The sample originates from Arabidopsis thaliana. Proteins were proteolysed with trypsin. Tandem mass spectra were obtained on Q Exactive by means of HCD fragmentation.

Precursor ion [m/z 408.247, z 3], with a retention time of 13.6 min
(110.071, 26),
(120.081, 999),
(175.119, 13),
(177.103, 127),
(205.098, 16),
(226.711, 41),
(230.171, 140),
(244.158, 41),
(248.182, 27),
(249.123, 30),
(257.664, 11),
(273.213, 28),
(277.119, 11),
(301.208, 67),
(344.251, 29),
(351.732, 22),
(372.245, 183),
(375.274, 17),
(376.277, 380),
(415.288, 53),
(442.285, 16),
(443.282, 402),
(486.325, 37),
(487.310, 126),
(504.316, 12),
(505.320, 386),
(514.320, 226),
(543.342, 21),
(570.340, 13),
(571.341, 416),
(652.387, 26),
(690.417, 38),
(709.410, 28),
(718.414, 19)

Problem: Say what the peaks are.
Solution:
* 376.277 = y1
* 505.320 = y2
* 652.387 = y3
* 709.410 = y4
* 301.208 = b1
* 372.245 = b2
* 443.282 = b3
* 514.320 = b4
* 571.341 = b5
* 718.414 = b6
* 487.310 = y2-H2O
* 244.158 = y2-H2O++
* 273.213 = a1
* 344.251 = a2
* 415.288 = a3
* 486.325 = a4
* 543.342 = a5
* 690.417 = a6
* 177.103 = int GF-CO
* 205.098 = int GF
* 249.123 = int FE-CO
* 277.119 = int FE
* 120.081 = F immonium
* 230.171 = intact tag

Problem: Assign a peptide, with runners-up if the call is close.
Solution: [TMT6plex]-AAAAGFEK[TMT6plex]
Match confidence: secure, 99%

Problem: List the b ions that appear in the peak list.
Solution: b1, b2, b3, b4, b5 and b6.